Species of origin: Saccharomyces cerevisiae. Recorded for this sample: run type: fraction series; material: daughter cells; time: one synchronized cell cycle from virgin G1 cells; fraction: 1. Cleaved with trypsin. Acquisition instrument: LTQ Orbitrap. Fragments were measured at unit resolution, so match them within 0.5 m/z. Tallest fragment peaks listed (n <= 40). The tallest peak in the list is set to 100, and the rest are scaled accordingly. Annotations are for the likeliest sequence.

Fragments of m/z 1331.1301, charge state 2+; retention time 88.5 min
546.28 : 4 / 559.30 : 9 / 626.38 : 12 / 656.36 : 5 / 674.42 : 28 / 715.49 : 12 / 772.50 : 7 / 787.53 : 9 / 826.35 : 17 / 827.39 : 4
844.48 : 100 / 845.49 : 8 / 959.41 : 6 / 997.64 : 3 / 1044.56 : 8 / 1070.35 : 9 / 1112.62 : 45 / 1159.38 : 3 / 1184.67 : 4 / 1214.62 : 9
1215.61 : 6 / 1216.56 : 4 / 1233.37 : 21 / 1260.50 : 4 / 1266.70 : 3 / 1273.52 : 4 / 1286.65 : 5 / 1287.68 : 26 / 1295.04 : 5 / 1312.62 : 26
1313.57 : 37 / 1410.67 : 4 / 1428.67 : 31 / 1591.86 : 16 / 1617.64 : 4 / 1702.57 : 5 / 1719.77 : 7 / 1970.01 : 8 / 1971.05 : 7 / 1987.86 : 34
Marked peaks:
1313.57: b12-NH3 or y13-H2O
1987.86: b19
1428.67: y14
674.42: y6
1312.62: b12-H2O
1233.37: b11
826.35: b8-NH3
1591.86: y15
1070.35: b10
787.53: y7 or y15-H2O++
559.30: y5-H2O
1970.01: b19-H2O
1044.56: y10
1971.05: b19-H2O iso1
1719.77: y16
656.36: y6-H2O
1410.67: y14-H2O
1260.50: y12
827.39: b8-NH3 iso1
1617.64: b15
Proposed peptide: NPDVSGC[+57.0215]LVQYPATDGSILPPDSMK (probable, 90%)
Mods: carbamidomethylation on C7; Molecular formula: C114H181N29O40S2; Monoisotopic mass: 2660.2462 Da; Explained intensity: 51%; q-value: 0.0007; Protein match: Glycine dehydrogenase (decarboxylating), mitochondrial (GCV2, P49095); Taxon: Saccharomyces cerevisiae; Measured neutral mass: 2660.246 Da